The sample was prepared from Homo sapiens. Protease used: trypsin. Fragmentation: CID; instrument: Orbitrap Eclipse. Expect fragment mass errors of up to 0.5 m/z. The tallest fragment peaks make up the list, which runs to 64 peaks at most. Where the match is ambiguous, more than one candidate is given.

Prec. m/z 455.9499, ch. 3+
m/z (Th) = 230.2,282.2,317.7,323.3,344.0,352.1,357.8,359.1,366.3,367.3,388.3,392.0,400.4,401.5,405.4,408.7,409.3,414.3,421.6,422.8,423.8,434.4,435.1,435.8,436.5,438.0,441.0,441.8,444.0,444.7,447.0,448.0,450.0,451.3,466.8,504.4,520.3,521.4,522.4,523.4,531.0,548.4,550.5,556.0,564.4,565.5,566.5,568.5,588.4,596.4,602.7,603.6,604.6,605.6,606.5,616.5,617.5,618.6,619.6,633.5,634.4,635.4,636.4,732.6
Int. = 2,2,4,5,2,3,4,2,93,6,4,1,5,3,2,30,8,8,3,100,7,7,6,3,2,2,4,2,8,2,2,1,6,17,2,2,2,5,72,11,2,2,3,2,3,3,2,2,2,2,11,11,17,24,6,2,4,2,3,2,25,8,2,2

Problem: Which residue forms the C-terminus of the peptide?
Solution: Lysine, written K.

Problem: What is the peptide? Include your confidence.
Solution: [TMTpro]-SQNPLAK[TMTpro]
Probability: 99%

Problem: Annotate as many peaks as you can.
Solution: 451.3 is y1, 522.4 is y2, 520.3 is b2, 634.4 is b3, 366.3 is b4 2+, 422.8 is b5 2+, 523.4 is y2 iso1

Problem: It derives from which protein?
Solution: Rod cGMP-specific 3',5'-cyclic phosphodiesterase subunit alpha (PDE6A, P16499), residues 614 to 620; it is shared, with other genes numbering 1.

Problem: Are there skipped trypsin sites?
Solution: No, none.